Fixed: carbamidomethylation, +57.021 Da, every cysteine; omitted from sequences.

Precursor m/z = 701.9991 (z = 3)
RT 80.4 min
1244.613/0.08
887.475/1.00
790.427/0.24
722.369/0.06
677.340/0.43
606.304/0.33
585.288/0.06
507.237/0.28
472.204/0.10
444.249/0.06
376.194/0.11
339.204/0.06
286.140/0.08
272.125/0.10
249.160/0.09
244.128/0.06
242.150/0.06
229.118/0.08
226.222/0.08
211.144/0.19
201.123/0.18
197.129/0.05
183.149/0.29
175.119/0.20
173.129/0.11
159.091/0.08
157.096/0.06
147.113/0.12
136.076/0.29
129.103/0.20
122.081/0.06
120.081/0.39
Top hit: DGVEALGSMGNDAPLAVMSNR, 0.99
Elemental formula: C85H142N26O32S2 | Precursor error: +1.4 ppm | Share of listed intensity explained: 75% | Organism: Solanum lycopersicum | Precursor neutral mass: 2102.975 Da
Matched peaks: 129.103 (int GV-CO) | 157.096 (int GV) | 175.119 (y1) | 183.149 (int PL-CO) | 201.123 (int VE-CO) | 211.144 (int PL) | 229.118 (int VE) | 242.150 (int ALG) | 244.128 (a3) | 272.125 (b3) | 286.140 (int GVE) | 376.194 (y3) | 444.249 (y8(2+)) | 472.204 (b5) | 507.237 (y4) | 585.288 (b6) | 606.304 (y5) | 677.340 (y6) | 790.427 (y7) | 887.475 (y8) | 1244.613 (y12)

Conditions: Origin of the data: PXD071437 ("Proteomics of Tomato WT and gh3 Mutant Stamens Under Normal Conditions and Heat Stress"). Sample: Solanum lycopersicum. Experimental condition: strain: Micro-Tom; material: stamens from 10 mm floral buds. Protein digestion was performed with trypsin. Instrument used: Q Exactive.